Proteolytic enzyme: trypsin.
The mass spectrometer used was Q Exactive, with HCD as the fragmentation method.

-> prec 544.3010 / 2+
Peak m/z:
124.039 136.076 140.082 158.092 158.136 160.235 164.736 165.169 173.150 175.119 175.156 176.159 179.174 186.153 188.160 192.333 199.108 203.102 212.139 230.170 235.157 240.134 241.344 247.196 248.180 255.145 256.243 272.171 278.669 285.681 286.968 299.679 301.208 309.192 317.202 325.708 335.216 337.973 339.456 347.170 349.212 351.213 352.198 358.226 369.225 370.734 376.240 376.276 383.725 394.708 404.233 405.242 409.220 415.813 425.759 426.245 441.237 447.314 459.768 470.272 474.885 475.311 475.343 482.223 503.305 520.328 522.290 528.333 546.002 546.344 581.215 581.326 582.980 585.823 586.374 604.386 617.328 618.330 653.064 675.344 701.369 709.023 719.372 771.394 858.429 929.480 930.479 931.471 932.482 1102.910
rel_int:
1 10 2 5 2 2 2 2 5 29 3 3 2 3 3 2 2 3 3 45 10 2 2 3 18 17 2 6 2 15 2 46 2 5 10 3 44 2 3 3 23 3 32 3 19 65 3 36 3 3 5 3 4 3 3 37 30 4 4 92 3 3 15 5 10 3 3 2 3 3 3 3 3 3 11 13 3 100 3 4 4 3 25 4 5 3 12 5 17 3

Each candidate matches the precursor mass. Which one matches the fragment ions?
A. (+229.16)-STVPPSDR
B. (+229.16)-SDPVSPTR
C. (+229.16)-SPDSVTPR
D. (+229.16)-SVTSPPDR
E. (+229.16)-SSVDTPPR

Result: E, (+229.16)-SSVDTPPR. For the b and y ions, the match counts are 3 for A, 3 for B, 4 for C, 3 for D and 10 for E.

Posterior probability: 99%
What each peak is: y1-NH3 at 158.092, y1 at 175.119, whole tag at 230.170, y2-NH3 at 255.145, y2 at 272.171, b1 at 317.202, y3-H2O at 351.213, y3-NH3 at 352.198, y3 at 369.225, a2 at 376.240, b2 at 404.233, y4 at 470.272, a3 at 475.311, b3 at 503.305, b4 at 618.330, b5-H2O at 701.369, b5 at 719.372, y7 at 771.394